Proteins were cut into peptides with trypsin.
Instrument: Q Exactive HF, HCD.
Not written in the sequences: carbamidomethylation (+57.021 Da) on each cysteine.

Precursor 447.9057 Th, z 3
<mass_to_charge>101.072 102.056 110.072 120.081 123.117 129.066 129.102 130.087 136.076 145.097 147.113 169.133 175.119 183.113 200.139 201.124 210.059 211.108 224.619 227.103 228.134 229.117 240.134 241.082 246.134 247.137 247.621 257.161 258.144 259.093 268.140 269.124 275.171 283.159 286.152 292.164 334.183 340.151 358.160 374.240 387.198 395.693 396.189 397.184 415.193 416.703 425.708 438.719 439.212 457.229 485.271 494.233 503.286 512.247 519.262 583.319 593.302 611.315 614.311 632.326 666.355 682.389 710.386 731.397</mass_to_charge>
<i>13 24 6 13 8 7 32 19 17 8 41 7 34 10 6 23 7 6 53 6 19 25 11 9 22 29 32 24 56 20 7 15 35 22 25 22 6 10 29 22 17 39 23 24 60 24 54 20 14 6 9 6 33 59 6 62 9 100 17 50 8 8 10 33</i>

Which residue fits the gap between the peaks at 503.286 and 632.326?
Peak-to-peak difference 129.040; matches glutamate (E), residue mass 129.043.

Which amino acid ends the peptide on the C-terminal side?
Lysine, i.e. K.

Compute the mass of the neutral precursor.
Computed: 1340.695 Da. Method: (m/z − 1.00728) × 3.

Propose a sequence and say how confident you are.
#1 EREPVVEEVQK	secure, 99%

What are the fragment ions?
y1 147.113, y2 275.171, y3 374.240, y4 503.286, y5 632.326, y6 731.397, b2 286.152, b3 415.193, b4 512.247, b5 611.315, b6 710.386, y1-H2O 129.102, y1-NH3 130.087, y2-H2O 257.161, y2-NH3 258.144, y4-H2O 485.271, y5-H2O 614.311, b2-H2O 268.140, b2-NH3 269.124, b3-H2O 397.184, b4-H2O 494.233, b4-H2O^2 247.621, b5-H2O 593.302, a1 102.056, a3 387.198, a5 583.319, a6 682.389, internal VQ-CO 200.139, internal VE-CO 201.124, internal VE-H2O 211.108, internal EP 227.103, internal VQ 228.134, internal VE 229.117, internal EE-H2O 241.082, internal EE 259.093, internal VEE-H2O 340.151, internal VEE 358.160, internal VVEE 457.229, immonium Q 101.072

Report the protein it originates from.
ZZ-type domain-containing protein (sqst-1, Q22436, Caenorhabditis elegans), residues 163 to 173.

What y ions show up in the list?
y1, y2, y3, y4, y5 and y6.

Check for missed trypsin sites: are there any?
1 skipped, after R2.

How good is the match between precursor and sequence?
Error in ppm: +1.2 (calculated m/z 447.9051).